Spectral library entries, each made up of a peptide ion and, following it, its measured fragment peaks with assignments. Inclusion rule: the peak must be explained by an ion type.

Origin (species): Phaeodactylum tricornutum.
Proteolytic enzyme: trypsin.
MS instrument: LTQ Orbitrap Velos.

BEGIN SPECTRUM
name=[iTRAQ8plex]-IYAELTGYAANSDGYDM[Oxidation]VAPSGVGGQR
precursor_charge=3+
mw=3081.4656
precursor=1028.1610
peak;M/Z;Height;annotation
1;136.076;24.0;imm(Y)
2;175.119;5.8;y1+
3;263.070;7.0;DM[Oxidation] internal
4;362.138;3.7;DM[Oxidation]V internal
5;417.221;17.0;y4+
6;418.293;20.6;b1+
7;573.312;6.8;y6+
8;581.356;11.0;b2+
9;652.396;9.1;b3+
10;660.343;4.6;y7+
11;740.367;3.8;y8-NH3+
12;757.395;100.0;y8+
13;781.436;22.4;b4+
14;828.433;51.4;y9+
15;894.519;18.0;b5+
16;927.499;10.1;y10+
17;977.554;5.0;b6-H2O+
18;995.566;16.9;b6+
19;1010.531;3.2;y11-CH4SO+
20;1034.579;4.3;b7-H2O+
21;1052.592;19.9;b7+
22;1074.534;5.6;y11+
23;1125.565;6.3;y12-CH4SO+
24;1189.555;6.5;y12+
25;1215.652;18.6;b8+
26;1286.695;16.7;b9+
27;1357.728;11.2;b10+
28;1471.767;6.4;b11+
END SPECTRUM
Probability: 0.99

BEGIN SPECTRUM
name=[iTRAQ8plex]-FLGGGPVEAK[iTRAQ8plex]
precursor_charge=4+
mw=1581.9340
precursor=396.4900
peak;M/Z;Height;annotation
1;102.055;34.1;imm(E)
2;155.082;5.6;GP internal
3;169.133;20.3;PV-CO internal
4;172.072;6.7;GGG internal
5;197.129;6.3;PV internal
6;226.163;9.2;y1++
7;261.680;23.8;y2++
8;305.211;24.2;tag ion
9;326.171;7.3;PVE internal
10;451.316;99.9;y1+
11;452.279;100.0;b1+
12;509.796;5.4;y8++
13;522.353;77.1;y2+
14;565.361;20.5;b2+
15;622.383;5.4;b3+
16;633.385;11.8;y3-H2O+
17;651.396;34.0;y3+
18;736.427;80.4;b5+
19;750.464;6.1;y4+
20;932.552;5.9;b7+
END SPECTRUM
Probability: 0.99

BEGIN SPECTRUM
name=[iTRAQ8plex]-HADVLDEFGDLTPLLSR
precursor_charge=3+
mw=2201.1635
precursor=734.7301
peak;M/Z;Height;annotation
1;175.119;8.9;y1+
2;245.076;8.5;DE internal
3;293.189;13.8;y5++
4;314.670;100.0;b3++
5;320.124;11.3;FGD internal
6;364.204;68.6;b4++
7;375.235;8.4;y3+
8;420.746;18.4;b5++
9;442.269;22.2;b1+
10;478.260;93.0;b6++
11;513.306;10.9;b2+
12;542.780;51.5;b7++
13;568.347;8.1;y5-NH3+
14;585.372;98.6;y5+
15;628.332;27.3;b3+
16;686.419;42.4;y6+
17;702.339;22.3;b10++
18;727.399;27.8;b4+
19;799.504;32.9;y7+
20;840.484;16.7;b5+
21;914.532;23.8;y8+
22;955.510;26.6;b6+
23;971.551;74.0;y9+
24;1084.555;29.1;b7+
25;1118.621;23.8;y10+
26;1247.668;10.2;y11+
27;1362.684;18.7;y12+
END SPECTRUM
Probability: 0.99

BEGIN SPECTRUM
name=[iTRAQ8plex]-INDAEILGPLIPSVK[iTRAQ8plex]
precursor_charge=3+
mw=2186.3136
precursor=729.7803
peak;M/Z;Height;annotation
1;155.081;8.4;GP internal
2;157.097;4.4;PS-CO internal
3;183.149;15.1;PL-CO internal
4;185.093;3.7;PS internal
5;211.144;14.8;PL internal
6;268.166;10.4;LGP internal
7;305.209;6.6;tag ion
8;324.229;4.4;PLI internal
9;367.738;23.8;y4++
10;418.294;9.3;b1+
11;451.315;28.0;y1+
12;550.385;8.1;y2+
13;637.418;10.9;y3+
14;647.362;4.2;b3+
15;718.405;6.5;b4+
16;734.468;100.0;y4+
17;847.446;47.4;b5+
18;942.513;5.3;b6-H2O+
19;960.527;34.1;b6+
20;1057.695;5.8;y7+
21;1073.610;23.8;b7+
22;1130.632;43.0;b8+
23;1340.775;6.6;b10+
END SPECTRUM
Probability: 0.99